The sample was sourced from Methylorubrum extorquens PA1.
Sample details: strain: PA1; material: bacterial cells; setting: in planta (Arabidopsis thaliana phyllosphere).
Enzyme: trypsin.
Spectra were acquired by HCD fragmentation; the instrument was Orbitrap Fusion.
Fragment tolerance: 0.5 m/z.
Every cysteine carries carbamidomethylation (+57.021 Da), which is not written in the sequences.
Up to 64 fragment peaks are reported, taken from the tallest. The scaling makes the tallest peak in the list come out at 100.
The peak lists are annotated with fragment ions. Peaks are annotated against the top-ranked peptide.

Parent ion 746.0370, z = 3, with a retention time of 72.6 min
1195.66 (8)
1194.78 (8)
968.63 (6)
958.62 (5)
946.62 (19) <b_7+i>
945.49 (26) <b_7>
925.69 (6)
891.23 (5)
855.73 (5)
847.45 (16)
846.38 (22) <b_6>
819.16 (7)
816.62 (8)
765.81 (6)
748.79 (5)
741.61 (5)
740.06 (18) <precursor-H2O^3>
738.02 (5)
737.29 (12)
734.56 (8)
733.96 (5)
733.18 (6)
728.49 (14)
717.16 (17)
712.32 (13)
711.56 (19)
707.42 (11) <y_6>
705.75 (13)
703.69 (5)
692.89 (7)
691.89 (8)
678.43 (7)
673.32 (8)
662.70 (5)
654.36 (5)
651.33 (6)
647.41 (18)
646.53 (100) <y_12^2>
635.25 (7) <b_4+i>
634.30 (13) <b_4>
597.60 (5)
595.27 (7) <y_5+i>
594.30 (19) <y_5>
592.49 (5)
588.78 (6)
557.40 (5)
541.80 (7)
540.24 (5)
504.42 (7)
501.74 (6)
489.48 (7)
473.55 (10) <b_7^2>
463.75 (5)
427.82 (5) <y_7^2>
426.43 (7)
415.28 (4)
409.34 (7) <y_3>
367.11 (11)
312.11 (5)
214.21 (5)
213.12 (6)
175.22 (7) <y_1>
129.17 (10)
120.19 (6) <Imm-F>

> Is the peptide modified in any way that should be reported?
No modification to report.

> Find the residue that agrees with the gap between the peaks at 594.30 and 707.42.
The difference is 113.12, which corresponds to leucine or isoleucine (L/I), residue mass 113.08.

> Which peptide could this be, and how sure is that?
YRWQPDVPPGDAFLGQYAR
Confidence: 0.99

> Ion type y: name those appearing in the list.
y1, y3, y5, y6, y7 and y12.